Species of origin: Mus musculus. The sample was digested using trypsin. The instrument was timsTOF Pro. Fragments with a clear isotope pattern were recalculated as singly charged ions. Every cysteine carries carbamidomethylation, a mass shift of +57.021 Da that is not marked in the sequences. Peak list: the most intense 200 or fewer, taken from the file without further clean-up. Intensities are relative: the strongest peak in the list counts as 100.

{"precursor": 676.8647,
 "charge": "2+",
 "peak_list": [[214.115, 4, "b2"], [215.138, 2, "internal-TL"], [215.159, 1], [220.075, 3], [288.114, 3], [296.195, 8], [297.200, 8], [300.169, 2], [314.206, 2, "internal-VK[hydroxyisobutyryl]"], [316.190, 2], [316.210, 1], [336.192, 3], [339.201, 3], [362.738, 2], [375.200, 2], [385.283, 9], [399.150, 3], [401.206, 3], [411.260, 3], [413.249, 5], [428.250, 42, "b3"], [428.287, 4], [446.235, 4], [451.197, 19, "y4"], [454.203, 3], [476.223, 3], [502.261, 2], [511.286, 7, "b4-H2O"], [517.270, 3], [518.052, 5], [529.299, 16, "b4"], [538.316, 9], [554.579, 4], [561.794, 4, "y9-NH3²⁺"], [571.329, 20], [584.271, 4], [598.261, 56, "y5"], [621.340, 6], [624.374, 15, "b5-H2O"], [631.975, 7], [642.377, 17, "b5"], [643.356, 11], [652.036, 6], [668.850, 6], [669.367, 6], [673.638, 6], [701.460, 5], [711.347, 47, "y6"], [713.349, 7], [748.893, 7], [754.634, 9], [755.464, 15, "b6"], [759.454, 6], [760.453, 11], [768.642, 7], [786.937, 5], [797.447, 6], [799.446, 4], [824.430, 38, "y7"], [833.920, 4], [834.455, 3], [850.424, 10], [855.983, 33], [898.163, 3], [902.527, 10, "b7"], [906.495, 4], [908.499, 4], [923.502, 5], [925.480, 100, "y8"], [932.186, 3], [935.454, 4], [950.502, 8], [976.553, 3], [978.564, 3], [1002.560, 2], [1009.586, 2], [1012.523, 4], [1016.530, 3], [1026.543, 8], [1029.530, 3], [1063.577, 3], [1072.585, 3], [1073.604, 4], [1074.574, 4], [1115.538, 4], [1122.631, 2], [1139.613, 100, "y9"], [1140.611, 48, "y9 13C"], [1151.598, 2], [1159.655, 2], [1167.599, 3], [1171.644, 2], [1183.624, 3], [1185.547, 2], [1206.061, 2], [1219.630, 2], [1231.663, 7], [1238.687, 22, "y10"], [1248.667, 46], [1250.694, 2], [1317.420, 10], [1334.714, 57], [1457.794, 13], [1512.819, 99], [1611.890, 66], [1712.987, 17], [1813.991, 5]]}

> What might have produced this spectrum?
NVK[hydroxyisobutyryl]TLIFCSGK
Confidence in the match: very likely
Next best: none close

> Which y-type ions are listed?
y4, y5, y6, y7, y8, y9 and y10.

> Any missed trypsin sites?
There are none.

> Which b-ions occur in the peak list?
b2, b3, b4, b5, b6 and b7.

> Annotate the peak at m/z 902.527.
For m/z 902.527, the assignment is b7: the first 7 residues (NVKTLIF), charge 1+.